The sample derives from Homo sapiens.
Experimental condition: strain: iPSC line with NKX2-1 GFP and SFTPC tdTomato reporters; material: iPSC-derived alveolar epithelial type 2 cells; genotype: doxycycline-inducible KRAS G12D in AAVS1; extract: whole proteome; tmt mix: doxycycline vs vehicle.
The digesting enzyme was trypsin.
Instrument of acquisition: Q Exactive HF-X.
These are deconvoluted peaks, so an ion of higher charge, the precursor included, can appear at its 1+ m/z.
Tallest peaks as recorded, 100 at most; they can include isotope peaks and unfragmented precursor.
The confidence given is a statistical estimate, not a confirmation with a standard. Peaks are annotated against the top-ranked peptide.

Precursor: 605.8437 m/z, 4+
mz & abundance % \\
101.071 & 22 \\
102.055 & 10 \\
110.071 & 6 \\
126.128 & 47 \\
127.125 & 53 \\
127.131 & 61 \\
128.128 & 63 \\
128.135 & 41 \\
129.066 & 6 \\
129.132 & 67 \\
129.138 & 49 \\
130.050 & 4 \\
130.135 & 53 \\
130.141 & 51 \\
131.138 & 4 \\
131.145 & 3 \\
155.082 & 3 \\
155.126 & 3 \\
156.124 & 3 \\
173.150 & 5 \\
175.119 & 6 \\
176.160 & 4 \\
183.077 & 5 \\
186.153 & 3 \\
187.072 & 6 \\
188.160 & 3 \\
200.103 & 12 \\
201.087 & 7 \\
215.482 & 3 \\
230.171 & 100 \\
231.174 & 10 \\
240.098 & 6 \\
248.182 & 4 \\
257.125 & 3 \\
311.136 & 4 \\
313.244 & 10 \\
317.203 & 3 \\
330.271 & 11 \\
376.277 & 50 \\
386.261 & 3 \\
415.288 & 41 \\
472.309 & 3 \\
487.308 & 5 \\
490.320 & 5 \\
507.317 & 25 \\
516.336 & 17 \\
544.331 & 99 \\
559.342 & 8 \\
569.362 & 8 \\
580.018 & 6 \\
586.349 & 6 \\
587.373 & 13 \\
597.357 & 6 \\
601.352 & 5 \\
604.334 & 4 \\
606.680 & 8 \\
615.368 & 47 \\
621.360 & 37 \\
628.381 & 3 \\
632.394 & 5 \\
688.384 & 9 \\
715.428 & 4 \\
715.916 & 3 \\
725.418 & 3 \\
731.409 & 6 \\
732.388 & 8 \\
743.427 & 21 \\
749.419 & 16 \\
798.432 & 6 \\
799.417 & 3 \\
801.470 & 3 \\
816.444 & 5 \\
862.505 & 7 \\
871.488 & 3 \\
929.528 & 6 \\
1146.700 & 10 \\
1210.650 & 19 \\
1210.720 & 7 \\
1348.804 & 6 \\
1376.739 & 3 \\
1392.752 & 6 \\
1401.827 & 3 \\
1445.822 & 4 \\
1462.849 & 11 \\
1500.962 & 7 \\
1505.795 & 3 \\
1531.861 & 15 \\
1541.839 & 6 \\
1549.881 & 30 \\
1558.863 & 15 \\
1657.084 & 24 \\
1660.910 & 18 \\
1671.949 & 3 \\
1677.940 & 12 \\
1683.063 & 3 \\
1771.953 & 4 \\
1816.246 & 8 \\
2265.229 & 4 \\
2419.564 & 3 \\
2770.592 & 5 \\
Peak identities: 101.07 [Imm-Q]; 102.06 [Imm-E]; 126.13 [reporter]; 127.13 [reporter]; 127.13 [reporter]; 128.13 [reporter]; 128.14 [reporter]; 129.13 [reporter]; 129.14 [reporter]; 130.14 [reporter]; 130.14 [reporter]; 131.14 [reporter]; 131.15 [reporter]; 183.08 [internal-EA-H2O]; 187.07 [internal-GE]; 200.10 [internal-AQ]; 201.09 [internal-EA]; 230.17 [intact tag]; 231.17 [intact tag isotope]; 257.13 [internal-QQ]; 330.27 [a1]; 376.28 [y1]; 415.29 [b2]; 472.31 [internal-NK(+229.16)]; 487.31 [internal-K(+229.16)E]; 507.32 [y2]; 516.34 [a3]; 544.33 [b3]; 559.34 [internal-SNK(+229.16)]; 587.37 [a4]; 597.36 [b4-H2O]; 601.35 [internal-NK(+229.16)E]; 615.37 [b4]; 621.36 [y3]; 688.38 [internal-SNK(+229.16)E]; 715.43 [a5]; 725.42 [b5-H2O]; 731.41 [y4-H2O]; 732.39 [y4-NH3]; 743.43 [b5]; 749.42 [y4]; 862.51 [y5]; 871.49 [b6]; 1348.80 [y7]; 1445.82 [y8-NH3]; 1462.85 [y8]; 1531.86 [y9-H2O]; 1541.84 [b10-NH3]; 1549.88 [y9]; 1558.86 [b10]; 1660.91 [y10-NH3]; 1671.95 [b11]; 1677.94 [y10]
ID: K(+229.16)GEAQQSNK(+229.16)ELQNMK(+229.16)
Match confidence: probable
Other contenders: none
Modified residues: a TMT 6/10/11-plex tag on K1, a TMT 6/10/11-plex tag on K9 and a TMT 6/10/11-plex tag on K15 | Calculated monoisotopic mass: 2419.3462 Da | Mass error: -0.2 ppm | Explained intensity: 82% | Protein: Cingulin (CGN, Q9P2M7) | Protein positions: 414-428 | Measured neutral mass: 2419.346 Da | Order not fixed by the main ion series: K1-G2, K9-E10